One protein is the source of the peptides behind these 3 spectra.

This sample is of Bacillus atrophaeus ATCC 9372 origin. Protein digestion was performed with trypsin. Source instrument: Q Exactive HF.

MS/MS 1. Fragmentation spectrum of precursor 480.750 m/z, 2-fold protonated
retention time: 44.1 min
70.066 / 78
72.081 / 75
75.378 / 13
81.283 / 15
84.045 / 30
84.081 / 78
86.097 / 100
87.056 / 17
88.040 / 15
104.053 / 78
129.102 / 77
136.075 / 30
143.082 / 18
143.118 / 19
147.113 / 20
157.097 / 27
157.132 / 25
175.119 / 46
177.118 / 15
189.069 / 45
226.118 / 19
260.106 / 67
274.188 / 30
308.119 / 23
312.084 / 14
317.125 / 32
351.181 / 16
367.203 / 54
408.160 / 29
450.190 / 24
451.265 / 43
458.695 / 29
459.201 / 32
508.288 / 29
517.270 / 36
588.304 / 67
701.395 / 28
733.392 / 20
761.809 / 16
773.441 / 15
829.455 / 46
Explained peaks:
m/z 72.081: immonium V
m/z 84.045: immonium E-18
m/z 86.097: immonium L/I
m/z 87.056: immonium N
m/z 104.053: immonium M
m/z 175.119: y(1)
m/z 189.069: b(2)
m/z 260.106: b(3)
m/z 274.188: y(2)
m/z 517.270: y(4)
m/z 588.304: y(5)
m/z 701.395: y(6)
m/z 829.455: y(8)
Proposed peptide: MGALANEVR (0.99)

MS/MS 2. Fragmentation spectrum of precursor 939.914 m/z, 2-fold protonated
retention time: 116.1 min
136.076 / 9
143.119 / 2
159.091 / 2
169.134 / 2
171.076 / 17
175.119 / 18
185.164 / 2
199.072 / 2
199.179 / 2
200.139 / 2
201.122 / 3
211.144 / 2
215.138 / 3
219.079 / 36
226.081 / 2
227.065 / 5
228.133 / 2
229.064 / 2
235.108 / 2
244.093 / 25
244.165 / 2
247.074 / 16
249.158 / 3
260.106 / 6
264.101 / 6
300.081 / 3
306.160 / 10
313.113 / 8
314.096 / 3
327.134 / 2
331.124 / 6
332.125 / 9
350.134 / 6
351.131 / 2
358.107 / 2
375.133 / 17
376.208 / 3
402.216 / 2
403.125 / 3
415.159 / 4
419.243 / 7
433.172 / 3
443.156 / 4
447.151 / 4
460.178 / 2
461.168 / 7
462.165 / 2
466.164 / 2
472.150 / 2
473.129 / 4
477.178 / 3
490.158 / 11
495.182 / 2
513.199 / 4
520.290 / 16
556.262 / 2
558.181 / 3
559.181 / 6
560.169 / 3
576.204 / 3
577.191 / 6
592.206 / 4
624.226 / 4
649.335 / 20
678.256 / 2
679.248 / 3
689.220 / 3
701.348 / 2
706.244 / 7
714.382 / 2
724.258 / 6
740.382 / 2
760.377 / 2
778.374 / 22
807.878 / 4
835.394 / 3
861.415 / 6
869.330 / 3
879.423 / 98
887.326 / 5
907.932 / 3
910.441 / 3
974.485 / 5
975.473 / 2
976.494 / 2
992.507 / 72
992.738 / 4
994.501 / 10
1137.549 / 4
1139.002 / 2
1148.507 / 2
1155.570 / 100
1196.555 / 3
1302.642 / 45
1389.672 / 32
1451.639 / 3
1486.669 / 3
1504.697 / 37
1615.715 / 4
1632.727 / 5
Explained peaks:
m/z 136.076: immonium Y
m/z 175.119: y(1)
m/z 215.138: internal IT
m/z 219.079: a(2)
m/z 229.064: b(2)-18
m/z 235.108: internal SF
m/z 244.093: internal QD
m/z 247.074: b(2)
m/z 260.106: internal MQ
m/z 306.160: y(2)
m/z 313.113: internal QDS-18
m/z 331.124: internal QDS
m/z 332.125: internal DSF-18
m/z 350.134: internal DSF
m/z 358.107: b(3)-17
m/z 375.133: b(3)
m/z 402.216: y(3)-17
m/z 419.243: y(3)
m/z 462.165: a(4)
m/z 472.150: b(4)-18
m/z 473.129: b(4)-17
m/z 490.158: b(4)
m/z 513.199: internal DSFY
m/z 520.290: y(4)
m/z 559.181: b(5)-18
m/z 560.169: b(5)-17
m/z 577.191: b(5)
m/z 649.335: y(5)
m/z 706.244: b(6)-18
m/z 724.258: b(6)
m/z 778.374: y(6)
m/z 807.878: y(13)-18^2+
m/z 861.415: y(7)-18
m/z 879.423: y(7)
m/z 887.326: b(7)
m/z 975.473: y(8)-17
m/z 992.507: y(8)
m/z 1137.549: y(9)-18
m/z 1155.570: y(9)
m/z 1302.642: y(10)
m/z 1389.672: y(11)
m/z 1504.697: y(12)
m/z 1615.715: y(13)-17
Proposed peptide: DMQDSFYITEETLMR (0.99)

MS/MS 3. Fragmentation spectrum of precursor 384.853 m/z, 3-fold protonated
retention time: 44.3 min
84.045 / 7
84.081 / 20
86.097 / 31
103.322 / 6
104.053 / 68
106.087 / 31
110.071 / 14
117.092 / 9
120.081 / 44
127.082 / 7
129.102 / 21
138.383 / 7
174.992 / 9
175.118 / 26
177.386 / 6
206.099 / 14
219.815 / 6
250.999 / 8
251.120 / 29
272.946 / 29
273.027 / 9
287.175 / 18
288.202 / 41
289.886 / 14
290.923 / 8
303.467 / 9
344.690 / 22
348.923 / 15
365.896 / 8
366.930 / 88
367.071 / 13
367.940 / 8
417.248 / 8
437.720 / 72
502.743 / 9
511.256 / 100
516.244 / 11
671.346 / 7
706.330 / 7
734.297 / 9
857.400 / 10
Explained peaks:
m/z 84.045: immonium E-18
m/z 86.097: immonium L/I
m/z 104.053: immonium M
m/z 120.081: immonium F
m/z 175.118: y(1)
m/z 251.120: a(2)
m/z 287.175: y(4)^2+
m/z 288.202: y(2)
m/z 344.690: y(5)^2+
m/z 417.248: y(3)
m/z 437.720: y(7)^2+
m/z 502.743: y(8)-17^2+
m/z 511.256: y(8)^2+
m/z 671.346: y(5)-17
m/z 857.400: y(7)-17
Proposed peptide: MFGEDREIR (0.99)

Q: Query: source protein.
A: Phenylalanine--tRNA ligase alpha subunit (pheS, A0ABN3ZGE0).

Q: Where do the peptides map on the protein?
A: MGALANEVR (57-65), DMQDSFYITEETLMR (154-168), MFGEDREIR (238-246).

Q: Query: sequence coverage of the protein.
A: covered=33; length=344 residues; coverage=10%